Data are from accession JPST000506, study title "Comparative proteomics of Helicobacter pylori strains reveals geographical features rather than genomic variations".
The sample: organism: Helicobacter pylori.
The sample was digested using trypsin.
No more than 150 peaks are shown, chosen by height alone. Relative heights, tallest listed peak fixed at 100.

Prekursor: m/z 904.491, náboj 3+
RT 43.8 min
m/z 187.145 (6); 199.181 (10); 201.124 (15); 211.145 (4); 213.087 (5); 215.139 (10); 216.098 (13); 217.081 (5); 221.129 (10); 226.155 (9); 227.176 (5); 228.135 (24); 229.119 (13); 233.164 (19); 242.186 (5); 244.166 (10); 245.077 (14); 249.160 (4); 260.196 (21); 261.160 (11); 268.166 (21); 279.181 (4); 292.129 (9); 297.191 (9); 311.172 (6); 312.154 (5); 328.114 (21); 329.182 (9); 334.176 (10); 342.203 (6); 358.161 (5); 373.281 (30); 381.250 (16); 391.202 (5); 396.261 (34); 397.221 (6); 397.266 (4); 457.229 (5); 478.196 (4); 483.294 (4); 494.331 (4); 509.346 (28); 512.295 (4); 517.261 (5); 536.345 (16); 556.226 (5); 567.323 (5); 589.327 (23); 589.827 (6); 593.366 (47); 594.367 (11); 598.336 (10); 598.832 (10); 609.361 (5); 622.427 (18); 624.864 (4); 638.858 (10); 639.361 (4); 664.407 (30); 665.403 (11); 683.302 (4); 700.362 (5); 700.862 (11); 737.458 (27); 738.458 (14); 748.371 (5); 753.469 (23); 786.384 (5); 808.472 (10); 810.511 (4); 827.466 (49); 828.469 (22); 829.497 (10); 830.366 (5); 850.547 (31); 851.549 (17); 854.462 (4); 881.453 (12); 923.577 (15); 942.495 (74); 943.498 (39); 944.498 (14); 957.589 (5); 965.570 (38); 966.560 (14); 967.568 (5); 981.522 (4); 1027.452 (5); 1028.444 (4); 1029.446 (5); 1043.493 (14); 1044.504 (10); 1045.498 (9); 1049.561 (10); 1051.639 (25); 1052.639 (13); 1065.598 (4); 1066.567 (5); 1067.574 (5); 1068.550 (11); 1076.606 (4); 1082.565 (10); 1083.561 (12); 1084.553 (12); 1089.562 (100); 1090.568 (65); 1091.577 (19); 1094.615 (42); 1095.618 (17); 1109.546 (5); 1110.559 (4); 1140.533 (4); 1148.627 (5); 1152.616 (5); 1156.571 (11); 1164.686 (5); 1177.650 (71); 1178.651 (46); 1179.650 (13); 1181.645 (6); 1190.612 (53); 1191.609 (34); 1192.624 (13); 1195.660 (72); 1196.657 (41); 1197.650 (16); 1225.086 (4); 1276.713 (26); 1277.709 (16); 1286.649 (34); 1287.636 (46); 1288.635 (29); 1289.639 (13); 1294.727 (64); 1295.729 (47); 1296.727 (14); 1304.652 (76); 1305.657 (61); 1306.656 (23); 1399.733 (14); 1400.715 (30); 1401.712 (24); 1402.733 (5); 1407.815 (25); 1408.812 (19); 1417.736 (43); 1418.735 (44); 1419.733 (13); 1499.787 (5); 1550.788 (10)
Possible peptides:
#1 KPAVILDLDETVLNTFDYAGYLIK (99%)
PTMs: none
Molecular formula: C127H199N27O38
Theoretical neutral mass: 2710.4469 Da
Intensity explained: 81%
Bonds covered: 21 of 23
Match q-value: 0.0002
Identified fragments: y(3)^2 at 187.145, int(IL-CO) at 199.181, int(TV) at 201.124, int(NT) at 216.098, int(DE-CO) at 217.081, b(2) at 226.155, int(IL) at 227.176, int(LN) at 228.135, int(LD) at 229.119, y(2)-H2O at 242.186, int(DE) at 245.077, y(2) at 260.196, int(PAV) at 268.166, b(3)-H2O at 279.181, int(YAG) at 292.129, b(3) at 297.191, int(LNT-H2O) at 311.172, int(LNT) at 329.182, int(GYL) at 334.176, int(ILD) at 342.203, int(LDE) at 358.161, y(3) at 373.281, int(PAVI) at 381.250, b(4) at 396.261, b(4) isotope at 397.266, int(LDLD) at 457.229, int(NTFD) at 478.196, b(9)^2 at 483.294, int(PAVIL) at 494.331, b(5) at 509.346, y(4) at 536.345, b(11)-H2O^2 at 589.327, b(11)-H2O^2 isotope at 589.827, y(5) at 593.366, y(5) isotope at 594.367, b(11)^2 at 598.336, int(PAVILD) at 609.361, b(6) at 622.427, b(12)-H2O^2 at 638.858, b(12)-H2O^2 isotope at 639.361, y(6) at 664.407, y(12)-H2O^2 at 700.362, y(12)-NH3^2 at 700.862, b(7) at 737.458, b(7) isotope at 738.458, y(7) at 827.466, y(7) isotope at 828.469, b(8) at 850.547, b(8) isotope at 851.549, y(8) at 942.495, y(8) isotope at 943.498, y(8) 2nd isotope at 944.498, b(9) at 965.570, b(10)-H2O at 1076.606, y(9) at 1089.562, y(9) isotope at 1090.568, y(9) 2nd isotope at 1091.577, b(10) at 1094.615, b(10) isotope at 1095.618, b(11)-H2O at 1177.650, b(11)-H2O isotope at 1178.651, b(11)-H2O 2nd isotope at 1179.650, y(10) at 1190.612, y(10) isotope at 1191.609, b(11) at 1195.660, b(11) isotope at 1196.657, b(11) 2nd isotope at 1197.650, b(12)-H2O at 1276.713, b(12)-H2O isotope at 1277.709, y(11)-H2O at 1286.649, y(11)-NH3 at 1287.636, y(11)-NH3 isotope at 1288.635, y(11)-NH3 2nd isotope at 1289.639, b(12) at 1294.727, b(12) isotope at 1295.729, b(12) 2nd isotope at 1296.727, y(11) at 1304.652, y(11) isotope at 1305.657, y(11) 2nd isotope at 1306.656, y(12)-H2O at 1399.733, y(12)-NH3 at 1400.715, y(12)-NH3 isotope at 1401.712, b(13) at 1407.815, b(13) isotope at 1408.812, y(12) at 1417.736, y(12) isotope at 1418.735, y(12) 2nd isotope at 1419.733, y(13)-NH3 at 1499.787